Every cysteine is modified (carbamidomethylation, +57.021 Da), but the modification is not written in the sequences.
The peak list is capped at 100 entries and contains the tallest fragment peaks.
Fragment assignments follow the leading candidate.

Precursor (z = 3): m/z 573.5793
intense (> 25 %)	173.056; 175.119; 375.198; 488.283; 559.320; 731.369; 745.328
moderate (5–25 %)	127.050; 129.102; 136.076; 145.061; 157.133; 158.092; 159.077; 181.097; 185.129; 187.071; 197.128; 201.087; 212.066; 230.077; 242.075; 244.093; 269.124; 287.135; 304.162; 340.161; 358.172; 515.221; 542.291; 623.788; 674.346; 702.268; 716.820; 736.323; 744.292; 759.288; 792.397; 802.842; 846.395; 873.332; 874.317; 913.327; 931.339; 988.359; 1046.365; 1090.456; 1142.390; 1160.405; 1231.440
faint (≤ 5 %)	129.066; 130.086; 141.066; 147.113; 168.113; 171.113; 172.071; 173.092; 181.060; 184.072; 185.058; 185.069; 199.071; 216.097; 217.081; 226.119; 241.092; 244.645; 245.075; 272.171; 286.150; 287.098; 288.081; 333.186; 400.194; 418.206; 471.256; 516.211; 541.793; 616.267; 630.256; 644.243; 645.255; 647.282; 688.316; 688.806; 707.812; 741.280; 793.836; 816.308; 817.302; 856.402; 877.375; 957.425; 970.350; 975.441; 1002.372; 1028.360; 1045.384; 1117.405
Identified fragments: 145.06: int. GD-CO | 157.13: int. AL-CO | 158.09: y1-NH3 | 159.08: int. GE-CO | 173.06: int. GD | 173.09: int. AE-CO | 175.12: y1 | 185.13: int. AL | 187.07: int. GE | 201.09: int. AE | 212.07: b3-H2O | 217.08: int. DE-CO | 230.08: b3 | 244.09: int. GGE | 244.65: y4++ | 245.08: int. DE | 286.15: y2-H2O | 287.10: b4 | 287.14: y2-NH3 | 288.08: int. DGD | 304.16: y2 | 358.17: y3-NH3 | 375.20: y3 | 400.19: int. GGER | 471.26: y4-NH3 | 488.28: y4 | 542.29: y5-NH3 | 559.32: y5 | 623.79: y11++ | 674.35: y6 | 688.32: y12++ | 707.81: y13-H2O++ | 716.82: y13++ | 731.37: y7 | 736.32: y14-H2O++ | 744.29: b8 | 745.33: y14++ | 793.84: y15-H2O++ | 802.84: y15++ | 846.40: y8 | 873.33: b9 | 957.43: y9-H2O | 970.35: b10-H2O | 975.44: y9 | 988.36: b10 | 1028.36: b11-NH3 | 1045.38: b11 | 1090.46: y10 | 1142.39: b12-H2O | 1160.41: b12 | 1231.44: b13
First choice: GGDGGERDEDGDALAER (0.99)
Modifications: none
Molecular formula: C65H103N23O32
Calculated mass: 1717.7139 Da
Mass error: +1.2 ppm
Matched intensity: 71%
Cleavages seen: 15 of 16
Taxon: Homo sapiens
Neutral mass: 1717.716 Da
Order taken from the database: none

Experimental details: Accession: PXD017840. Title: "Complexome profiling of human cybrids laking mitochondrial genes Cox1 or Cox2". The biological material was derived from Homo sapiens. Sample conditions: run type: fraction series; strain: 143B osteosarcoma-derived cybrid; genotype: lacking mitochondrial MT-CO1 (Cox1); extract: blue-native gel slice, in-gel tryptic digest; fraction: 30. The peptides result from digestion with trypsin. Fragmentation by HCD; spectra measured on Q Exactive.